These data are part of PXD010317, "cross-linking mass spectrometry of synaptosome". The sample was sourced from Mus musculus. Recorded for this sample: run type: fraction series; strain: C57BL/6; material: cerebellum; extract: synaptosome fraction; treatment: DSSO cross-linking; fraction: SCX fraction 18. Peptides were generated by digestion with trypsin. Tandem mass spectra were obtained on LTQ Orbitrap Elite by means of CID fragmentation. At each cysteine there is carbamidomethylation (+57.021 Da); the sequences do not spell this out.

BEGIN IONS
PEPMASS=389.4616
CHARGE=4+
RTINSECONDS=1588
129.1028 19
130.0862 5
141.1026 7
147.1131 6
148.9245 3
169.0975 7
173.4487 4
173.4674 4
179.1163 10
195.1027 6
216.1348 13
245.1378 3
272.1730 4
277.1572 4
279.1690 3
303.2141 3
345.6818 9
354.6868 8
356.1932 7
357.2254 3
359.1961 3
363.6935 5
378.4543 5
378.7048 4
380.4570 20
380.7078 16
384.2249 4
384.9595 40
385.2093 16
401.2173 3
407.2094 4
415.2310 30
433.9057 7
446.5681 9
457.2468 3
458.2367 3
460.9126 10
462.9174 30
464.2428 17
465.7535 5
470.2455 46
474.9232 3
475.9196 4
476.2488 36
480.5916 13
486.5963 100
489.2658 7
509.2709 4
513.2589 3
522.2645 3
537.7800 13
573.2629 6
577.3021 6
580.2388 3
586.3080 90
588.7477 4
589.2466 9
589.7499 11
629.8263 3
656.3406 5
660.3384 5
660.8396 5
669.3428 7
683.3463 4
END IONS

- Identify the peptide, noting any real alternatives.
  PASKPGSTPSRPSSAK
Assignment confidence: secure, 99%
Alternative assignments: none

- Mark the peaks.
  y15^3 = 486.5963, y12^2 = 586.3080, b15^3 = 470.2455, prec-H2O^4 = 384.9595, y8^2 = 415.2310, y14^3 = 462.9174, y1-H2O = 129.1028, prec-NH3^4 = 385.2093, y11^2 = 537.7800, SK internal = 216.1348, b14^3 = 446.5681, b8-H2O^2 = 354.6868, b11^3 = 356.1932, b14^2 = 669.3428, y5 = 489.2658, a2 = 141.1026, b2 = 169.0975, y13^3 = 433.9057, y1 = 147.1131, y12-H2O^2 = 577.3021, y9^2 = 465.7535, b14-H2O^2 iso1 = 660.8396, b14-H2O^2 = 660.3384, y1-NH3 = 130.0862, b8^2 = 363.6935, y10^2 = 509.2709, b4 = 384.2249, y8^3 = 277.1572, y5^2 = 245.1378

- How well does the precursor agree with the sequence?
  The m/z calculates to 389.4613, so the error is +0.7 ppm.